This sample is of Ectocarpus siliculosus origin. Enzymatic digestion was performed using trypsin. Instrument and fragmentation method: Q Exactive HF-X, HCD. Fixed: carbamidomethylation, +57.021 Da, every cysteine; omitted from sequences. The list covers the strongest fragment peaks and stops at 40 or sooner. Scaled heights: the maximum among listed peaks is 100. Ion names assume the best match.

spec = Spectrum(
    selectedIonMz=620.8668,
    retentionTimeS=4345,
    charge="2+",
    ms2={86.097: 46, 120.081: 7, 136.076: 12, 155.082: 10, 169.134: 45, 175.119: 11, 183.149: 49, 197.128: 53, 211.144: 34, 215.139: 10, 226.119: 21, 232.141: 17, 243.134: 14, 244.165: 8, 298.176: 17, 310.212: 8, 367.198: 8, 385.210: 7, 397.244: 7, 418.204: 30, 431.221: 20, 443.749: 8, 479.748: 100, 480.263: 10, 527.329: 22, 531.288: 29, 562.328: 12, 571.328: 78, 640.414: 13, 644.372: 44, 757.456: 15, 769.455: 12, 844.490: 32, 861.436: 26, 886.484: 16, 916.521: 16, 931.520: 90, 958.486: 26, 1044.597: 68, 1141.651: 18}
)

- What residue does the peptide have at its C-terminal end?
  Arginine, written R.

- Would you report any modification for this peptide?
  No, there is none to report.

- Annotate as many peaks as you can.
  {"931.52": "y9", "571.33": "y11++", "1044.60": "y10", "197.13": "b2", "183.15": "int. PL-CO", "86.10": "immonium L/I", "169.13": "a2", "644.37": "y6", "211.14": "int. PL", "844.49": "y8", "418.20": "y4", "531.29": "y5", "1141.65": "y11", "298.18": "int. PLS", "232.14": "y2", "757.46": "y7", "562.33": "y11-H2O++", "175.12": "y1", "310.21": "b3", "397.24": "b4", "385.21": "int. PLSS"}

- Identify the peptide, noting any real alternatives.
  VPLSSILLGEGR (99%)
Looks chimeric with: VPGAFELPLAAR (2+), giving y5 527.33, y6 640.41, y7 769.46, y8 916.52